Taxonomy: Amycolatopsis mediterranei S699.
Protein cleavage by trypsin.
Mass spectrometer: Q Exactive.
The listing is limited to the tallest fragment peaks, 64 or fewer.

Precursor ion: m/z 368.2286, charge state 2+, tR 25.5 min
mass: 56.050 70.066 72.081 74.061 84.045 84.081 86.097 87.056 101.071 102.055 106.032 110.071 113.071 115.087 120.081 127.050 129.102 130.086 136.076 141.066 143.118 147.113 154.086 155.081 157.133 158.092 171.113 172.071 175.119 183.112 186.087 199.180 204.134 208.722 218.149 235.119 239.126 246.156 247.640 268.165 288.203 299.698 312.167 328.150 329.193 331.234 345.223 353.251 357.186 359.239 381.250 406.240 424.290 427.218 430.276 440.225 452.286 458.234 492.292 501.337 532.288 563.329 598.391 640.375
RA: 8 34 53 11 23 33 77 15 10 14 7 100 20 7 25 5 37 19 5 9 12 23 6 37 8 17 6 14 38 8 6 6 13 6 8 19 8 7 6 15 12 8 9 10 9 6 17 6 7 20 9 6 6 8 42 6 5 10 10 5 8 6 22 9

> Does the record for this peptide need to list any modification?
No, none to report.

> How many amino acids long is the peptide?
Residues: 7.

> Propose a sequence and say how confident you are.
HPGLLAK (0.99)

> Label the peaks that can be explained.
Imm-H 110.071 | Imm-L/I 86.097 | y1-H2O 129.102 | Imm-P 70.066 | Imm-K-NH3 84.081 | y1 147.113 | y6 598.391 | b2 235.119 | y1-NH3 130.086 | int(PGL) 268.165 | int(PGLL) 381.250 | y6^2 299.698 | y2 218.149 | y3 331.234 | int(PGLLA) 452.286 | y5 501.337

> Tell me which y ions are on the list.
y1, y2, y3, y5 and y6.

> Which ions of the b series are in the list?
b2.

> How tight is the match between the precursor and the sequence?
The calculated m/z is 368.2292, so the error is -1.7 ppm.

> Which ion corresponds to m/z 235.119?
It is b2 at m/z 235.119: the first 2 residues (HP), charge 1+.